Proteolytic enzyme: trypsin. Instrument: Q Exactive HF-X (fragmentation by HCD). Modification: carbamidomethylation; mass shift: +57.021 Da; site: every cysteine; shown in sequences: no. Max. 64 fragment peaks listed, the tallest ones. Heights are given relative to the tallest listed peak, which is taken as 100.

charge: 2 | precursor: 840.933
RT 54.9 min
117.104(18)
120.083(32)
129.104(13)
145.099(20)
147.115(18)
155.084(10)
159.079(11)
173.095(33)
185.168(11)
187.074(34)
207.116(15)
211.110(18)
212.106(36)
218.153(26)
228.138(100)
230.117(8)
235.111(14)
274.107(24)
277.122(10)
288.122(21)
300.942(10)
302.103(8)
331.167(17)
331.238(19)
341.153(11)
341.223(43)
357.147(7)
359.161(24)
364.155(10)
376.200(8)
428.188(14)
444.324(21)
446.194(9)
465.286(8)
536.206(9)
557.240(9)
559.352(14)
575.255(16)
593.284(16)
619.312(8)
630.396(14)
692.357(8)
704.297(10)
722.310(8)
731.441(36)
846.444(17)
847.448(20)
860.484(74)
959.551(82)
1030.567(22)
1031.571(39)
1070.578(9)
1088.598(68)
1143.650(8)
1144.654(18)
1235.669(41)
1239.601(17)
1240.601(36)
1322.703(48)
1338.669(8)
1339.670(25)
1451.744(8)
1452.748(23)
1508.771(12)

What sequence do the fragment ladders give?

The neutral mass of the precursor (m/z 840.933, 2+) is 1679.851 Da.

y series read C-terminus first; origin at water plus a proton (19.018):
y1 147.115: +128.097 = K
y2 218.153: +71.038 = A
y3 331.238: +113.085 = L/I
y4 444.324: +113.086 = L/I
y5 559.352: +115.028 = D
y6 630.396: +71.044 = A
y7 731.441: +101.045 = T
y8 860.484: +129.043 = E
y9 959.551: +99.067 = V
y10 1088.598: +129.047 = E
y11 1235.669: +147.071 = F
y12 1322.703: +87.034 = S
y13 1451.744: +129.041 = E
y14 1508.771: +57.027 = G
What is left from the last y ion to MH+: 172.09 = perhaps A + T (order unknown)

b ions, from the N-terminus, starting at a proton (1.007):
b2 173.095: +172.088 = perhaps A + T (order unknown)
b3 230.117: +57.022 = G
b4 359.161: +129.044 = E
b5 446.194: +87.033 = S
b7 722.310: +276.116 = perhaps E + F (order unknown)

The steps fix [172.088]GESFEVETADLLAK, where a mass stands for residues that they leave open. L stands for leucine or isoleucine, which have the same mass.

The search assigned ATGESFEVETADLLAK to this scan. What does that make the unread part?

- AT: calculated 172.085, observed 172.088
Peptide mass: 1679.825 Da (calculated).

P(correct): 0.99
Fragment annotation:
- 147.115: y1
- 218.153: y2
- 331.238: y3
- 444.324: y4
- 559.352: y5
- 630.396: y6
- 731.441: y7
- 860.484: y8
- 959.551: y9
- 1088.598: y10
- 1235.669: y11
- 1322.703: y12
- 1451.744: y13
- 1508.771: y14
- 173.095: b2
- 230.117: b3
- 359.161: b4
- 446.194: b5
- 722.310: b7
- 129.104: y1-H2O
- 155.084: b2-H2O
- 212.106: b3-H2O
- 341.153: b4-H2O
- 428.188: b5-H2O
- 575.255: b6-H2O
- 704.297: b7-H2O
- 145.099: a2
- 331.167: a4
- 159.079: int TG
- 187.074: int GE
- 274.107: int GES
- 277.122: int FE
- 288.122: int TGE
- 364.155: int ESF
- 120.083: immonium F
Probably mixed in: FSDGEIAINIEESVR, 2+, precursor 839.93. Ions: b2 235.111, b5 536.206, y5 619.312, y7 846.444, y9 1030.567, y10 1143.650